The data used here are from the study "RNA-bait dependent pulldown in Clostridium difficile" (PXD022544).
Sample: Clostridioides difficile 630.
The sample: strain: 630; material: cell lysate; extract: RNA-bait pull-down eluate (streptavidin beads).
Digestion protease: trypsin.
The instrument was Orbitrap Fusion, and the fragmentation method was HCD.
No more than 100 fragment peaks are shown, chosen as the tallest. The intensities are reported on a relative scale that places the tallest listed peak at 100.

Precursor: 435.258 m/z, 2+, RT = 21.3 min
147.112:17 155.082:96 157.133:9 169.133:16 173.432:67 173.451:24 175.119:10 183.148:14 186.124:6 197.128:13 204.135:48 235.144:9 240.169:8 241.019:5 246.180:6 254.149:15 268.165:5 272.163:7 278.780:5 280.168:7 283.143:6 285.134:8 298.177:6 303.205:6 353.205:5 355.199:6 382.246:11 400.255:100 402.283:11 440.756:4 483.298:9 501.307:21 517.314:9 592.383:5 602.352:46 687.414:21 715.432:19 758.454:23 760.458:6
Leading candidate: GPITTPVGK [high]
Elemental formula: C39H68N10O12; Calculated mass: 868.5018 Da; Backbone bonds with an ion: 7 of 8; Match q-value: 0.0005; From protein: Isocitrate dehydrogenase NAD-dependent (icd, Q18A33); Position in protein: 67-75; Species: Clostridioides difficile; Measured neutral mass: 868.501 Da; Residues whose order the peaks leave open: G1-P2
Peak identities:
| m/z | ion |
|---|---|
| 400.255 | y4 |
| 155.082 | b2 |
| 204.135 | y2 |
| 602.352 | y6 |
| 501.307 | y5 |
| 715.432 | y7 |
| 147.112 | y1 |
| 169.133 | int. PV-28 |
| 254.149 | int. PVG |
| 197.128 | int. PV |
| 382.246 | y4-18 |
| 483.298 | y5-18 |
| 240.169 | a3 |
| 280.168 | int. TPV-18 |
| 298.177 | int. TPV |
| 303.205 | y3 |
| 186.124 | y2-18 |
| 355.199 | int. TPVG |
| 268.165 | b3 |